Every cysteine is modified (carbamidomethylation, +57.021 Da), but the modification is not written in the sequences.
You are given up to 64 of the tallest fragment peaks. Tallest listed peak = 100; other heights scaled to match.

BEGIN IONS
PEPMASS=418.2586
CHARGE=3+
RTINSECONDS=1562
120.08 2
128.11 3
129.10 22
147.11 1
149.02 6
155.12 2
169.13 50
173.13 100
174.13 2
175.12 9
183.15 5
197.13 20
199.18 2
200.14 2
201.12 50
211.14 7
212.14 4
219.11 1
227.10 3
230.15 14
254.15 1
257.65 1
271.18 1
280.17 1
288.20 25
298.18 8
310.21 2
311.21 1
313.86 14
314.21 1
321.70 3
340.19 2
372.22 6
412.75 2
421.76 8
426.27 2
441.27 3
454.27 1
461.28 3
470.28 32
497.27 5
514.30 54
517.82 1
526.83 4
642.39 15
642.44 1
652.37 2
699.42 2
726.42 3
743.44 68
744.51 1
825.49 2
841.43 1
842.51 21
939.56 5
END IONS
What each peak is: 175.12 -> y1 +R, 288.20 -> y2 +I, 514.30 -> y4 +PE, 257.65 -> y4^2, 642.39 -> y5 +K, 321.70 -> y5^2, 743.44 -> y6 +T, 372.22 -> y6^2, 842.51 -> y7 +V, 421.76 -> y7^2, 939.56 -> y8 +P, 470.28 -> y8^2, 313.86 -> y8^3, 526.83 -> y9^2 +L, 201.12 -> b2 +SL, 314.21 -> b3 +L, 271.18 -> y2-NH3, 497.27 -> y4-NH3, 726.42 -> y6-NH3, 412.75 -> y7-H2O^2, 461.28 -> y8-H2O^2, 517.82 -> y9-H2O^2, 173.13 -> a2, 169.13 -> int(PV-CO), 183.15 -> int(LP-CO), 197.13 -> int(PV), 211.14 -> int(LP), 212.14 -> int(TK-H2O), 227.10 -> int(PE), 230.15 -> int(TK), 280.17 -> int(PVT-H2O), 298.18 -> int(PVT), 310.21 -> int(LPV), 340.19 -> int(PEI), 426.27 -> int(PVTK), 652.37 -> int(PVTKPE)
Proposed sequence: SLLPVTKPEIR - 0.99
Modified residues: none; Elemental formula: C57H101N15O16; Calculated mass: 1251.7551 Da; Matched intensity: 91%; Cleavages seen: 8 of 10; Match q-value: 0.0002; Stretches of unproven order: S1-L2, P8-E9

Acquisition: Proteolysis: trypsin. Note that the instrument was Q Exactive.